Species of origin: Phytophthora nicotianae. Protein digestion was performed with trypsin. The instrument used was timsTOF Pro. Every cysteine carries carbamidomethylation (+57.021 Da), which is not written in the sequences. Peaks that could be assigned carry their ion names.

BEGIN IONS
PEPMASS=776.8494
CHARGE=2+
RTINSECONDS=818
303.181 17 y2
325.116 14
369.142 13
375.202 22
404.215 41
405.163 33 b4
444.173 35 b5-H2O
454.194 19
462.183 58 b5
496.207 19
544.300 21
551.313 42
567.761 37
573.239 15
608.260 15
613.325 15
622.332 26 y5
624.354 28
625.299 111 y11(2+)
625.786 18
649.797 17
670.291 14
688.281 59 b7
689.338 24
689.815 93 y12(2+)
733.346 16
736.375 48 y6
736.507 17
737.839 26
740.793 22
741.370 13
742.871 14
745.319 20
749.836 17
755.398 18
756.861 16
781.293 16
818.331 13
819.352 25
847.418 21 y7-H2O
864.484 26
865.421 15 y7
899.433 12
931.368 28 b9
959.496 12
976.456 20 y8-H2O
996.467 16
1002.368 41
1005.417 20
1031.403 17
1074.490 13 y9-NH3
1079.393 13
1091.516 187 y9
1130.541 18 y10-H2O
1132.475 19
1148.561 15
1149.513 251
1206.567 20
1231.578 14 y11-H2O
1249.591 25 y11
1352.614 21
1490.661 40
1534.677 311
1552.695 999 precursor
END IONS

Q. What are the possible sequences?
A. SSETGPEENAFTQR - near certain

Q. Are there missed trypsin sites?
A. Missed sites: 0.